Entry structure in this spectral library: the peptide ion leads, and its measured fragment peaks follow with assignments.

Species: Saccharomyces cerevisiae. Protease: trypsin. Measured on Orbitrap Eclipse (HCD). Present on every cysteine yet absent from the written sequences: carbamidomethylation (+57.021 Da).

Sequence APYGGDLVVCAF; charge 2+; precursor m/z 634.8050
120.08 72 F immonium
126.09 17
131.08 9
133.04 34 C(cam) immonium
136.08 31 Y immonium
141.07 5
141.10 5 a2
159.08 5
166.09 72 y1
169.10 18 b2
175.12 12
181.57 6
204.08 28 internal CA-CO
229.12 5 internal DL
232.08 34 internal CA
237.12 37 y2
240.14 7
260.11 14 internal VC
268.17 6
313.03 5
322.14 13
331.14 6 internal VCA
345.23 15
375.17 7 internal PYGG
379.14 7 y3-H2O
387.20 6
397.16 20 y3
442.23 6
444.19 9
471.24 7
472.18 10
474.27 24
490.19 32 internal PYGGD
497.25 9
515.27 7
525.25 8
536.20 7
543.22 11 b6-H2O
543.26 10
561.23 16 b6
561.27 6
571.25 6
573.34 21
575.28 9
585.27 8
589.27 5
603.28 18 internal PYGGDL
644.37 25
646.32 18 a7
656.30 7 b7-H2O
674.32 64 b7
684.34 6
702.35 21
728.36 6
745.39 21 a8
755.37 7 b8-H2O
759.40 44
773.38 100 b8
801.41 10
844.46 6 a9
872.46 36 b9
941.47 19
1020.56 7
1032.48 6 b10
Chance of being right: 99%

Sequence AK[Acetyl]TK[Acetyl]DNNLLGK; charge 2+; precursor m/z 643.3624
120.08 3
126.09 52 K(ac)-NH3 immonium
129.10 5 y1-H2O
143.12 3 K(ac) immonium
149.59 4
149.60 8
149.61 7
149.62 4
169.10 4
175.12 9
181.57 13
186.12 3 y2-H2O
187.11 41 y2-NH3
197.13 3
199.11 5
201.12 4
204.13 22 y2
215.10 3
215.14 10
225.12 5 b2-NH3
232.14 3
242.15 22 b2
243.13 23
245.08 4
268.17 9
272.16 7
275.08 5
282.15 3
286.18 6
298.14 4
300.16 3
316.15 6
317.22 10 y3
343.20 6 b3
344.15 4
345.23 3
358.16 100
376.13 3
383.19 8
427.18 5
429.24 31
430.30 4 y4
457.23 12
522.79 3 y9^2
533.22 6
558.28 4
563.33 3
598.84 3 y10-H2O^2
607.84 3 y10^2
625.32 7
634.86 4
658.39 7 y6
710.35 4
728.36 5
773.42 16 y7
785.42 7
856.41 3 b7
943.52 13 y8
969.50 3 b8
985.44 5
1026.56 3 y9-H2O
1027.55 4 y9-NH3
1040.51 4
1044.57 39 y9
Chance of being right: 90%